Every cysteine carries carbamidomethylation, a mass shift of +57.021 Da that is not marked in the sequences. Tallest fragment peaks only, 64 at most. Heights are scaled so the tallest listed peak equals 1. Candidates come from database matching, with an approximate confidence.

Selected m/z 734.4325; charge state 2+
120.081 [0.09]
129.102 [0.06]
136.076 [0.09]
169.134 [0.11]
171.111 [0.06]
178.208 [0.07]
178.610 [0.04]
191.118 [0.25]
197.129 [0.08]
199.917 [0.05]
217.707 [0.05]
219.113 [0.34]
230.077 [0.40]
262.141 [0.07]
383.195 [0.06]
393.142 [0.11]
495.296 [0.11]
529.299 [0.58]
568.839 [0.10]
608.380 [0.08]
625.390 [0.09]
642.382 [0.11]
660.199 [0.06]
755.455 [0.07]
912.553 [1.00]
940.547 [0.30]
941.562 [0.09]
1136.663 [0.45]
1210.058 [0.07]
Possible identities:
1) AFLPVANIIPAVDK (prob. 99%)
Modified residues: none | Monoisotopic mass: 1466.8497 Da | Explained intensity: 56% | Bonds covered: 6 of 13 | Species: Trichoplusia ni | Neutral mass: 1466.850 Da | Order not fixed by the main ion series: A1-F2, P4-V5, A6-I8, P10-V12, D13-K14
Marked peaks: 120.081 is imm(F) | 129.102 is y1-H2O | 169.134 is internal-PV-CO | 171.111 is internal-VA | 191.118 is a2 | 197.129 is internal-PV | 219.113 is b2 | 262.141 is y2 | 383.195 is internal-PAVD | 495.296 is internal-PVANI | 529.299 is y5 | 568.839 is y11++ | 608.380 is internal-PVANII | 642.382 is y6 | 940.547 is y9 | 1136.663 is y11

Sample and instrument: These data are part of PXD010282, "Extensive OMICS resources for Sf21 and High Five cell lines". The study's record names Spodoptera frugiperda and Trichoplusia ni. Digestion was done with trypsin. Fragments with a clear isotope pattern were recalculated as singly charged ions.